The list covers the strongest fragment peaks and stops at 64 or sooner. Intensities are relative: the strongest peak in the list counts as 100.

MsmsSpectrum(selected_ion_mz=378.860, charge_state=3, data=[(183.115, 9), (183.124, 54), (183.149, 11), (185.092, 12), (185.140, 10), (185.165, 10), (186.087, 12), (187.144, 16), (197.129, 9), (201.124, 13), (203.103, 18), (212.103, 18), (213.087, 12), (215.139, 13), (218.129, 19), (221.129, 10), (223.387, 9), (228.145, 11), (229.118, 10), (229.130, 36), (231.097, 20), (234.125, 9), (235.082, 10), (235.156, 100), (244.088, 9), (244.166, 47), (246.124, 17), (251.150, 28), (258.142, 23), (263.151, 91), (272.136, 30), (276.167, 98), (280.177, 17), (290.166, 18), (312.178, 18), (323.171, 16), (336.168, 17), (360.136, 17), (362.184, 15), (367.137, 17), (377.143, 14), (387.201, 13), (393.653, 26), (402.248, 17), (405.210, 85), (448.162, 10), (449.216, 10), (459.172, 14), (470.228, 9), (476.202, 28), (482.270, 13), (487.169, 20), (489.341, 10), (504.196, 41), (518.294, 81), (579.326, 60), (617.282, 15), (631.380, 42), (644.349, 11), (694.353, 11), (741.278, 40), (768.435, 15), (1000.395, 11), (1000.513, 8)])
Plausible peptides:
- DNHHLLETR: 99%
PTMs: none
Molecular formula: C47H75N17O16
Calculated monoisotopic mass: 1133.5578 Da
Share of listed intensity explained: 30%
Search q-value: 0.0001
Protein's organism: Saccharomyces cerevisiae
Stretches of unproven order: D1-H3, T8-R9
Fragment annotation:
244.088,b4-NH3++
276.167,y2
367.137,b3
387.201,y3-H2O
405.210,y3
476.202,a4
487.169,b4-NH3
504.196,b4
518.294,y4
617.282,b5
631.380,y5
768.435,y6

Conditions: The sample originates from Saccharomyces cerevisiae. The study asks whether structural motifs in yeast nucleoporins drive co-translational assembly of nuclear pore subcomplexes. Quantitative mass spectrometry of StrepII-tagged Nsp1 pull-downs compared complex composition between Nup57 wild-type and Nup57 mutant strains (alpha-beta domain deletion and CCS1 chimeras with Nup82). Protease used: trypsin. Spectrometer: Orbitrap Fusion Lumos. Fragment peaks have been charge-reduced to 1+ wherever their charge could be determined.